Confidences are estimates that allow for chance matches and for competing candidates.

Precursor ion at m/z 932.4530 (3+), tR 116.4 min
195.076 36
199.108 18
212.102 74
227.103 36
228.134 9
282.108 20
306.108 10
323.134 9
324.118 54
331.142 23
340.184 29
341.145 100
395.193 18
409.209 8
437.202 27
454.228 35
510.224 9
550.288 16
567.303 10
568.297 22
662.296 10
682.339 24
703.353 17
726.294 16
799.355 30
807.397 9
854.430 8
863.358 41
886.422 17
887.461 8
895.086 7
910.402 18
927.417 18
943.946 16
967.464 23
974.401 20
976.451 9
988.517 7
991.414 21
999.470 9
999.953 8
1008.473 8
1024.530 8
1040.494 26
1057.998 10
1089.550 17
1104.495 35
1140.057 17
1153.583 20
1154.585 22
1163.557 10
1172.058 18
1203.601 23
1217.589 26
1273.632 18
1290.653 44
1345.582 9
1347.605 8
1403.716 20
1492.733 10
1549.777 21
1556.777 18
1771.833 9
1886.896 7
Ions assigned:
y3 +TM(ox)K: 395.19
y4 +D: 510.22
y6 +TD: 726.29
y7 +H: 863.36
y8 +Q: 991.41
y9 +L: 1104.50
y10 +L: 1217.59
y13 +PEL: 1556.78
y14++ +G: 807.40
y16 +GT: 1771.83
y16++: 886.42
y17 +D: 1886.90
y17++: 943.95
b2 +NP: 212.10
b3 +E: 341.15
b4 +I: 454.23
b5 +L: 567.30
b6 +D: 682.34
y6-CH4SO: 662.30
y7-CH4SO: 799.36
y8-CH4SO: 927.42
y8-NH3: 974.40
y9-CH4SO: 1040.49
y10-CH4SO: 1153.58
y14-CH4SO: 1549.78
y16-CH4SO++: 854.43
y18-NH3++: 999.47
b2-NH3: 195.08
b3-H2O: 323.13
b3-NH3: 324.12
b4-NH3: 437.20
b5-NH3: 550.29
int(PE-CO): 199.11
int(PE): 227.10
int(VQ): 228.13
int(PEI): 340.18
int(PEILD): 568.30
y10-CH4SO 13C: 1154.59
Candidate: NPEILDVQDGTGPELLLQHTDDTM(ox)K
Certainty: 99%
Runners-up: -
Precursor error: +1.5 ppm; Matched intensity: 71%; Backbone bonds with an ion: 16 of 24; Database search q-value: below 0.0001

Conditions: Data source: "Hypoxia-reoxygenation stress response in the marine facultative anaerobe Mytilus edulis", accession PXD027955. The sample originates from Mytilus edulis. Experimental condition: material: digestive gland mitochondria; extract: phosphoprotein enrichment; treatment: normoxic control. Cleavage enzyme: trypsin. The instrument used was Q Exactive.